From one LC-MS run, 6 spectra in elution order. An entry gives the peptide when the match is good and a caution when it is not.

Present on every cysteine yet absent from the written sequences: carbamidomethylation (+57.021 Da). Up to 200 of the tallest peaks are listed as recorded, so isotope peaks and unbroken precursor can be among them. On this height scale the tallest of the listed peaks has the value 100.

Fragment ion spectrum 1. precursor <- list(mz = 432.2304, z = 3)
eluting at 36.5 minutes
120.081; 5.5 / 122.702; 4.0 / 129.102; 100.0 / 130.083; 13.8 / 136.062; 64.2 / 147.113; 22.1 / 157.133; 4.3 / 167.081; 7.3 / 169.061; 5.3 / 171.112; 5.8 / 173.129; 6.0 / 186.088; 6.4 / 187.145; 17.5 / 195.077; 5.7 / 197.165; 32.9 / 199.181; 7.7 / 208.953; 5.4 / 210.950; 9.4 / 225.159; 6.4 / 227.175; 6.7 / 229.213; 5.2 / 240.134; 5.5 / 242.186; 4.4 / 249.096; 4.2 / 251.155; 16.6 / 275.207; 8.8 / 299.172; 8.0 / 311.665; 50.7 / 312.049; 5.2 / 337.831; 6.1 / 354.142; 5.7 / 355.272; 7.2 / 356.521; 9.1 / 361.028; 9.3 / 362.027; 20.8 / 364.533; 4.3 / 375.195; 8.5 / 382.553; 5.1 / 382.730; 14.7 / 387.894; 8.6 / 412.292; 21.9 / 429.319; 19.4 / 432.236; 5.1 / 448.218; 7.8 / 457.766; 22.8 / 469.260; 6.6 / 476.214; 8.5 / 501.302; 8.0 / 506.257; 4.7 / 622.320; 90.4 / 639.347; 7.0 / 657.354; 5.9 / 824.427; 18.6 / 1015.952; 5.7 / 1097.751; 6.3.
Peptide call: KILGQSS[Phospho]PEKK
Probability: 60%
Other contenders: KILGQS[Phospho]SPEKK (prob. 30%)
The site of the modification is ambiguous.
Peak assignments for the leading candidate: 129.102 = y1-H2O; 147.113 = y1; 225.159 = b2-NH3; 242.186 = b2; 251.155 = y4(2+); 275.207 = y2; 355.272 = b3; 412.292 = b4; 501.302 = y4; 657.354 = y6-H3PO4

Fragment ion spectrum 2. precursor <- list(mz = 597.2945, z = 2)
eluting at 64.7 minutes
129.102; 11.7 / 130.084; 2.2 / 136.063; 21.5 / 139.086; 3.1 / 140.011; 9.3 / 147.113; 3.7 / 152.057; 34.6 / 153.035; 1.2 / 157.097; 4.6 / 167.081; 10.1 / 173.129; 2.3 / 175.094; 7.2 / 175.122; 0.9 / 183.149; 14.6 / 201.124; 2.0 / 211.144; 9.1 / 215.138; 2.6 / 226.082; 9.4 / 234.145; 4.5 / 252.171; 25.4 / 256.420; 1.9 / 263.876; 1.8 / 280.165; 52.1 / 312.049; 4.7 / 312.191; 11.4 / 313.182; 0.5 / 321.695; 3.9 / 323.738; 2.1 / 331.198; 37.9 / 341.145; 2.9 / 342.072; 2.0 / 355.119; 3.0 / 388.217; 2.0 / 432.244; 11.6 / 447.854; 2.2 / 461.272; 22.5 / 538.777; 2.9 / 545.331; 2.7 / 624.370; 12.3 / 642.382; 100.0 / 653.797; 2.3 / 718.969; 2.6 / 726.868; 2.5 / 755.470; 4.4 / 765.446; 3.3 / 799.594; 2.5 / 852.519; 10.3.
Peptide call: SSS[Phospho]PIPLTPSK
Probability: 95%
Bonds covered: 8 of 10
Peak assignments: 129.102 = y1-H2O; 130.084 = y1-NH3; 147.113 = y1; 183.149 = internal PI-CO; 211.144 = internal PI; 215.138 = internal LT; 234.145 = y2; 312.191 = internal PLT; 321.695 = y6(2+); 331.198 = y3; 341.145 = b4-H3PO4; 342.072 = b3; 432.244 = y4; 461.272 = y9-H3PO4(2+); 545.331 = y5; 624.370 = y6-H2O; 642.382 = y6; 755.470 = y7; 852.519 = y8

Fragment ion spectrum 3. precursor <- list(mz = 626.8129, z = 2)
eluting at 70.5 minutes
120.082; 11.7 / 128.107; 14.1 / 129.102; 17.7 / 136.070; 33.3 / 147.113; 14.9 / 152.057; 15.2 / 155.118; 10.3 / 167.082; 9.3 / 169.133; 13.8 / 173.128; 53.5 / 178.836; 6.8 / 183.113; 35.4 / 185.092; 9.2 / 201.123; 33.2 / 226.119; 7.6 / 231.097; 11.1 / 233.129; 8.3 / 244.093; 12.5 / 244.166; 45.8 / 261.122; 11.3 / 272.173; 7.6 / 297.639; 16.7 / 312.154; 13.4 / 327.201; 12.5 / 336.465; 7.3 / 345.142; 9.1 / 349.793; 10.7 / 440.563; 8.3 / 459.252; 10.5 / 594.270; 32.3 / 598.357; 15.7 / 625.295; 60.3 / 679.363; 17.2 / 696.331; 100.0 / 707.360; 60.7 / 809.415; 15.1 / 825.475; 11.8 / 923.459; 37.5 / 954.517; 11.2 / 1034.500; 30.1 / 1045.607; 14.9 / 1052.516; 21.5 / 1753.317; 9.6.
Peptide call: VTENLASLT[Phospho]PK
Probability: 95%
Other contenders: VTENLAS[Phospho]LTPK (prob. 5%)
The site of the modification is ambiguous.
Bonds covered: 6 of 10
Peak assignments for the leading candidate: 129.102 = y1-H2O; 147.113 = y1; 173.128 = a2; 183.113 = b2-H2O; 201.123 = b2; 231.097 = internal TE; 244.093 = internal EN; 244.166 = y2; 312.154 = b3-H2O; 327.201 = y3-H3PO4; 345.142 = internal TEN; 598.357 = y6-H3PO4; 696.331 = y6; 809.415 = y7; 825.475 = y8-H3PO4; 923.459 = y8; 954.517 = y9-H3PO4; 1034.500 = y9-H2O; 1052.516 = y9

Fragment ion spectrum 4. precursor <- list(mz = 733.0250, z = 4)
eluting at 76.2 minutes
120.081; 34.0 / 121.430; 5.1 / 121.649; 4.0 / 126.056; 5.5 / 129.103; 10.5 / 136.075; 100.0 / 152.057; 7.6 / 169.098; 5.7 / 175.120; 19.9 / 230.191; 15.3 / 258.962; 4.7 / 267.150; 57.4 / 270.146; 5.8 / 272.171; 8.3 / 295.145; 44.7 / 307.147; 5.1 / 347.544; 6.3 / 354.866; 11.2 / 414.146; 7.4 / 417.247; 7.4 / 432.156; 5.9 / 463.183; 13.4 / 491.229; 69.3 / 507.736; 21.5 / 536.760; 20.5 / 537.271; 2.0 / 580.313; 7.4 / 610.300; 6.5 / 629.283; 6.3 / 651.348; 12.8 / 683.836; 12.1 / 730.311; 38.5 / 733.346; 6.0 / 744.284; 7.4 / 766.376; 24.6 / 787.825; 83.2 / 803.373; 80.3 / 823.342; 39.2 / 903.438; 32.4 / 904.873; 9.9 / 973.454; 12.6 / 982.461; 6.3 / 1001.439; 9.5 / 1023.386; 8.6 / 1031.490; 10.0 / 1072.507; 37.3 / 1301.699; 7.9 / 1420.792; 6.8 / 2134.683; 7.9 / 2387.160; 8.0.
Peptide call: EGMNPSYDEYADS[Phospho]DEDQHDAYLER
Probability: 99%
Bonds covered: 9 of 23
Peak assignments: 136.075 = immonium Y; 175.120 = y1; 414.146 = b4-H2O; 417.247 = y3; 432.156 = b4; 463.183 = internal PSYD; 507.736 = y8-NH3(2+); 580.313 = y4; 629.283 = y10-H2O(2+); 651.348 = y5; 730.311 = y12-H3PO4(2+); 766.376 = y6; 787.825 = y13-H3PO4(2+); 823.342 = y14-H3PO4(2+); 903.438 = y7; 904.873 = y15-H3PO4(2+); 1023.386 = b9; 1031.490 = y8

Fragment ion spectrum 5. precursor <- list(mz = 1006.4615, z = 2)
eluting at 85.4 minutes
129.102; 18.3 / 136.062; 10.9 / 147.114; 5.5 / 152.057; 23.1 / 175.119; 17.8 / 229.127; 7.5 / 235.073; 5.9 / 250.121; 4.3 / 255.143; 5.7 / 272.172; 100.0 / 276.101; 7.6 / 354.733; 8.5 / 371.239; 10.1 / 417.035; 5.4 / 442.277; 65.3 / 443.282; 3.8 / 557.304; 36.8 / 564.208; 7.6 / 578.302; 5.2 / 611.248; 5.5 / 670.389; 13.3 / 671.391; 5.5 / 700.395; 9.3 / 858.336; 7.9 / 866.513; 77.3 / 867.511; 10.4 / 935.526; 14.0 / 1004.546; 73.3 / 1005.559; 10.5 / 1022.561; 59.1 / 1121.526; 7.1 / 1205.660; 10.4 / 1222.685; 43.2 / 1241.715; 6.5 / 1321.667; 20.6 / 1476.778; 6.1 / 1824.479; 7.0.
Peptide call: AGM[Oxidation]SSNQSISS[Phospho]PVLDAVPR
Probability: 98%
Bonds covered: 9 of 18
Peak assignments: 175.119 = y1; 235.073 = internal M[Oxidation]S; 255.143 = y2-NH3; 272.172 = y2; 276.101 = b3; 371.239 = y3; 442.277 = y4; 443.282 = y4+i; 557.304 = y5; 564.208 = b6; 670.389 = y6; 671.391 = y6+i; 866.513 = y8; 867.511 = y8+i; 935.526 = y9-H3PO4; 1022.561 = y10-H3PO4; 1222.685 = y12-H3PO4

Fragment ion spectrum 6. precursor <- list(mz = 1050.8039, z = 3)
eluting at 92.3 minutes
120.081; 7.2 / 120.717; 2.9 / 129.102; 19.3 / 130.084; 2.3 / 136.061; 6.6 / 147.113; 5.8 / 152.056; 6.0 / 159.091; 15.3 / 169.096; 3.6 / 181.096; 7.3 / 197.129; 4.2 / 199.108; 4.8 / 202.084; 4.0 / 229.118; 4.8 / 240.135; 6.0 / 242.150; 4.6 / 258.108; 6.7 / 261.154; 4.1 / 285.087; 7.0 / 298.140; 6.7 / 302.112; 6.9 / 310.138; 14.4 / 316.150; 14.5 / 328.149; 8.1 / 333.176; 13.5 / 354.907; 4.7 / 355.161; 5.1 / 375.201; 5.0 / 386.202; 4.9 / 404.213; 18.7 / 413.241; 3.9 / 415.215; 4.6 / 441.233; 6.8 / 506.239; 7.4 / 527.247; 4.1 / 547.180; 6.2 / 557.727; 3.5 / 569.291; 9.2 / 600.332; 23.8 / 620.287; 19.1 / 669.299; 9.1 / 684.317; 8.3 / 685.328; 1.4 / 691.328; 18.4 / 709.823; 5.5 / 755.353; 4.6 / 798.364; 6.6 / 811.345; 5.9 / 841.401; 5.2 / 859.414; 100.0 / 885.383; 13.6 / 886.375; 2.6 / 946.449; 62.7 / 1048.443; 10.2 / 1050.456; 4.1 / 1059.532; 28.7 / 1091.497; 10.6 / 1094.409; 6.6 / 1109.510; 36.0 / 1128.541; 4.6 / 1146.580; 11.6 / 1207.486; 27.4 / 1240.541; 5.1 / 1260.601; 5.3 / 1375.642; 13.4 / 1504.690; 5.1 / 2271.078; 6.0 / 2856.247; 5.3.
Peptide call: VEGS[Phospho]PTEEANLPTELQDNSLSPAASEAGEK
Probability: 90%
Other contenders: VEGSPT[Phospho]EEANLPTELQDNSLSPAASEAGEK (prob. 10%)
The site of the modification is ambiguous.
Bonds covered: 14 of 29 | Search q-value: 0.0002
Peak assignments for the leading candidate: 129.102 = y1-H2O; 147.113 = y1; 169.096 = internal PA; 181.096 = internal PT-H2O; 199.108 = internal PT; 202.084 = internal NS; 229.118 = b2; 240.135 = internal PAA; 242.150 = internal LQ; 258.108 = internal EAG; 310.138 = internal PTE-H2O; 316.150 = y3-NH3; 328.149 = internal PTE; 333.176 = y3; 355.161 = b4-H3PO4; 386.202 = y4-H2O; 404.213 = y4; 441.233 = internal LPTE; 527.247 = internal PAASEA; 569.291 = internal PTELQ; 620.287 = y6; 684.317 = internal PTELQD; 691.328 = y7; 811.345 = b8-H3PO4; 841.401 = y9-H2O; 859.414 = y9; 946.449 = y10; 1059.532 = y11; 1094.409 = b10; 1109.510 = b11-H3PO4; 1128.541 = y12-H2O; 1146.580 = y12; 1207.486 = b11; 1260.601 = y13; 1375.642 = y14
Probably co-isolated: WDFDTQEEYSEYMNNK, 2+, precursor 1049.92. Ions: 261.154 = y2; 302.112 = b2; 375.201 = y3; 506.239 = y4; 669.299 = y5; 885.383 = y7; 1048.443 = y8

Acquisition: In terms of species, the sample is from Homo sapiens. The sample: strain: Nalm-6; material: leukaemia cells isolated from co-culture; health: acute lymphoblastic leukaemia; medium: RPMI 1640 with 10% FBS; extract: phosphopeptides (TiO2 enrichment). Proteins were digested with trypsin. Acquisition instrument: Q Exactive.